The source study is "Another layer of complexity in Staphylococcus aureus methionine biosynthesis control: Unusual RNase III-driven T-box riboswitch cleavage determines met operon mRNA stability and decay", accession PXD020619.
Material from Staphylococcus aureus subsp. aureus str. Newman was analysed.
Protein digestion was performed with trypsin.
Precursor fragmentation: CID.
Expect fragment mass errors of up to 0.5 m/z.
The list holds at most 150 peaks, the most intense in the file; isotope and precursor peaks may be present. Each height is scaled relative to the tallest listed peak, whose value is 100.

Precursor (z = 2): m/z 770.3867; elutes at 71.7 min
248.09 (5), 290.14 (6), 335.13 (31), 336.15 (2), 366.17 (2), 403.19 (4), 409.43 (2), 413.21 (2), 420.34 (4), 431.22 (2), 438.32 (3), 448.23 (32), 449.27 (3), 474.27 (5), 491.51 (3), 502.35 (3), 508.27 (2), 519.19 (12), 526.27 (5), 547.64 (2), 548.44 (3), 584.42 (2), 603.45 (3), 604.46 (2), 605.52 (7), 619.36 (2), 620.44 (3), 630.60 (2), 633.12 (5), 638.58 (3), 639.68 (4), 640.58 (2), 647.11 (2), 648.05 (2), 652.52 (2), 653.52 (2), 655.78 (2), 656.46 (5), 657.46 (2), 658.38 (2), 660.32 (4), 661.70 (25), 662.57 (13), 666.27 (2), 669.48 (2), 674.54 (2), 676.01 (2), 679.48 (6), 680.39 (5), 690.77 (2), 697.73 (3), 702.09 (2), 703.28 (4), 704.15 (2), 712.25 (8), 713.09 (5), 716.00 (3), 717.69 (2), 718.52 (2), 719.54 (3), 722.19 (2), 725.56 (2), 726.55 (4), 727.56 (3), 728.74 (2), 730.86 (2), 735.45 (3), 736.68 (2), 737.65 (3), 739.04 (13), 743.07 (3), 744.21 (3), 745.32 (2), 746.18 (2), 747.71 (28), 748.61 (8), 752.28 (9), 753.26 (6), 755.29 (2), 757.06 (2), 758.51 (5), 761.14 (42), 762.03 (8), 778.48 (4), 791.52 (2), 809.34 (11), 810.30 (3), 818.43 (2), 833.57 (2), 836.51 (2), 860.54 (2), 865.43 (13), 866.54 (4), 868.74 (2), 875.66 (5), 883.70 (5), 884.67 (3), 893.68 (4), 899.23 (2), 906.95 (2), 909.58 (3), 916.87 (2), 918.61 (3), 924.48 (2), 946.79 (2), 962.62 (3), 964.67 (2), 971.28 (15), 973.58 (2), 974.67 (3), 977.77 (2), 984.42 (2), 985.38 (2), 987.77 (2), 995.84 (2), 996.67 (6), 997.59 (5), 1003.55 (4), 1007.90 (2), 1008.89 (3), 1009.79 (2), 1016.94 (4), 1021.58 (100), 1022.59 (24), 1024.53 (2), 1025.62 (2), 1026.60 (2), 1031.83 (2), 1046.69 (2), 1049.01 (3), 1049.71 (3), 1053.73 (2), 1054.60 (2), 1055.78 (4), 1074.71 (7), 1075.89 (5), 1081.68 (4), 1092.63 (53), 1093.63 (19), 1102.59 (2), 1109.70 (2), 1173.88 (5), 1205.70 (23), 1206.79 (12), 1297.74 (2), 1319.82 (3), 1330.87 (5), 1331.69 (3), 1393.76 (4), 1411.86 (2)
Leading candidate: [Carbamidomethyl]-YNLAPDELEKYK
Certainty: fairly confident, 85%
Other possibilities: -
Modifications: carbamidomethylation on the N-terminus
Elemental formula: C70H106N16O23
Precursor error: -1.8 ppm
Intensity explained: 44%
Backbone bonds with an ion: 8 of 11
Source protein: UPF0355 protein SAV0387 (SAV0387, Q99WJ2)
Observed mass: 1538.759 Da
Order not shown by the fragments: Y1-N2, E7-L8, K10-Y11
Fragment matches: y3 +KYK (438.32); y6 +ELE (809.34); y7 +D (924.48); y8 +P (1021.58); y9 +A (1092.63); y10 +L (1205.70); b2 +[Carbamidomethyl]-YN (335.13); b3 +L (448.23); b4 +A (519.19); b8 (973.58); b11 +EKY (1393.76); y6-H2O (791.52); y8-H2O (1003.55); b3-NH3 (431.22); prec-H2O^2+ (761.14); b3 isotope (449.27); y6 isotope (810.30); y8 isotope (1022.59); y9 isotope (1093.63); y10 isotope (1206.79)